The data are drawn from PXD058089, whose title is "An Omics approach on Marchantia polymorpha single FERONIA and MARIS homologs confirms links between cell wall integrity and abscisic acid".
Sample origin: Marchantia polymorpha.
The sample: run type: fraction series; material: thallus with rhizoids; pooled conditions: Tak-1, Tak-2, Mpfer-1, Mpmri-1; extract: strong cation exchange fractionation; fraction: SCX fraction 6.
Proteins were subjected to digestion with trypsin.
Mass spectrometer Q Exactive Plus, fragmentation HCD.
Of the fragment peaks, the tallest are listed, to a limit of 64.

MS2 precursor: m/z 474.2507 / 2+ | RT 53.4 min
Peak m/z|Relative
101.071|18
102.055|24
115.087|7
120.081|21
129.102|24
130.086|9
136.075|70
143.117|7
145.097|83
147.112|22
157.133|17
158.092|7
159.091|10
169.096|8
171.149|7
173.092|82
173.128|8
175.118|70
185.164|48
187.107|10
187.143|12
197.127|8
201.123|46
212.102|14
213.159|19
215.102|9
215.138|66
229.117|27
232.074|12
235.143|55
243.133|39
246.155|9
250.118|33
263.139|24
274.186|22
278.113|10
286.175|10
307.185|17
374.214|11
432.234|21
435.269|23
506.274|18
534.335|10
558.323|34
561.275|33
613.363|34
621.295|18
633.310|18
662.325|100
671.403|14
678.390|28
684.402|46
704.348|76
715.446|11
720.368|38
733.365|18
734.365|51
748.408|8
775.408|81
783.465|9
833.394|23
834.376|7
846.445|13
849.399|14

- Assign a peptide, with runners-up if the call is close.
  {"TALTEAWR": "99%"}

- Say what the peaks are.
  - 175.118: y1
- 432.234: y3
- 561.275: y4
- 662.325: y5
- 775.408: y6
- 846.445: y7
- 173.092: b2
- 286.175: b3
- 158.092: y1-17
- 145.097: a2
- 102.055: immonium E
- 159.091: immonium W